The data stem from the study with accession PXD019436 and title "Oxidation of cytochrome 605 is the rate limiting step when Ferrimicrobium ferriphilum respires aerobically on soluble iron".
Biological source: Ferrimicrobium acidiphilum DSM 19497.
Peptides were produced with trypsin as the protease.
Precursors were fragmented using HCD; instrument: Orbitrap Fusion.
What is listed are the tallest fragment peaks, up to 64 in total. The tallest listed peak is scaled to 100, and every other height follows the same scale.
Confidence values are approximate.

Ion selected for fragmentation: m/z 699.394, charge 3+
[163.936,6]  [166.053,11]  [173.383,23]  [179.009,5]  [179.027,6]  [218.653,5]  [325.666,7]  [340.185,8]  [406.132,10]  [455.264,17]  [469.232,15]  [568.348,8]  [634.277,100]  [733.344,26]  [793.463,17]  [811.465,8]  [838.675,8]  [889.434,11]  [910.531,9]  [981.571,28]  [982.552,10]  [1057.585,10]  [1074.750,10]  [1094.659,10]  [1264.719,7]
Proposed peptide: AAQLAIATALGLLGVVPLEEM[Oxidation] (probable)
Modifications: oxidation on M21
Molecular formula: C94H162N22O29S
Theoretical neutral mass: 2095.1599 Da
Backbone bonds with an ion: 9 of 20
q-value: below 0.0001
Observed mass: 2095.160 Da
Order not fixed by the main ion series: A1-A5, A7-A9, L10-G11, G14-V15, P17-E20
Peak identities: 634.277 is y5, 981.571 is b11, 733.344 is y6, 455.264 is b5, 793.463 is b9-H2O, 469.232 is int(PLEE), 166.053 is y1, 889.434 is y8, 406.132 is y3-H2O, 1094.659 is b12, 811.465 is b9, 568.348 is b6, 340.185 is int(PLE)